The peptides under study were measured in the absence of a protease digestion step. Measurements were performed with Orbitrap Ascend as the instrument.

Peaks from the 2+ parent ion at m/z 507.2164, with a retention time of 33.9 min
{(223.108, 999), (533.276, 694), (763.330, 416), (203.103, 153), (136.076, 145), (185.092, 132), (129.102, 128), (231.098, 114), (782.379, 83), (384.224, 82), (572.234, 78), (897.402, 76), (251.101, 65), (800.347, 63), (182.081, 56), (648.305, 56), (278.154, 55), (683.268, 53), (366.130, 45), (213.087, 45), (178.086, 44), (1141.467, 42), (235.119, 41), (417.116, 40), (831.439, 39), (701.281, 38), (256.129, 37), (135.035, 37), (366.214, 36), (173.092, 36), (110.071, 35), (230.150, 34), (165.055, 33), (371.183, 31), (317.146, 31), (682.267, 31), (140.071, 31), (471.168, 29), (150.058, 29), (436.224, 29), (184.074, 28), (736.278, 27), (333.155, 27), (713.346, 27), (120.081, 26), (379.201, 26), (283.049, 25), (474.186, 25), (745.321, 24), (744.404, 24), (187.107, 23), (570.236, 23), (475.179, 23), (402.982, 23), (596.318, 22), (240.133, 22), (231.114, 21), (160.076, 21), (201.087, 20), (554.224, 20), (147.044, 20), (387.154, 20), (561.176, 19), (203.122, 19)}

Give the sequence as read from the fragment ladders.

The precursor has m/z 507.2164 and charge 2+, which gives a neutral mass of 1012.418 Da.

y-ion ladder, read starting at the C-terminus, from H2O plus a proton (19.018):
y1 150.058: +131.040 = M
y2 278.154: +128.096 = K
y3 379.201: +101.047 = T
y4 436.224: +57.023 = G
y5 533.276: +97.052 = P
y6 648.305: +115.029 = D
y7 763.330: +115.025 = D
Difference between MH+ and the last y ion: 250.10 = perhaps C + F, or S + Y (order unknown)

From the N-terminus, the b series, with one proton (1.007) as its origin:
b2 251.101: +250.094 = perhaps C + F, or S + Y (order unknown)
b3 366.130: +115.029 = D
b ion 736.278: +370.148 = an open gap
Delta (MH+ - H2O - last b): 259.14 = perhaps K + M (order unknown)

These singly charged ions give only part of the sequence: [250.094 Da]DDPGTKM.

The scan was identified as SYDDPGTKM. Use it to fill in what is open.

SY accounts for the 250.094 gap (calc. 250.095).
Total: 1012.417 Da calculated, 1012.418 Da from the precursor.

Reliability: 99%
Ions assigned: 223.11 (a2); 533.28 (y5); 763.33 (y7); 136.08 (Imm-Y); 185.09 (internal DP-CO); 384.22 (internal PGTK); 251.10 (b2); 648.31 (y6); 278.15 (y2); 366.13 (b3); 213.09 (internal DP); 256.13 (internal PGT); 230.15 (internal TK); 150.06 (y1); 436.22 (y4); 736.28 (b7); 379.20 (y3); 745.32 (y7-H2O)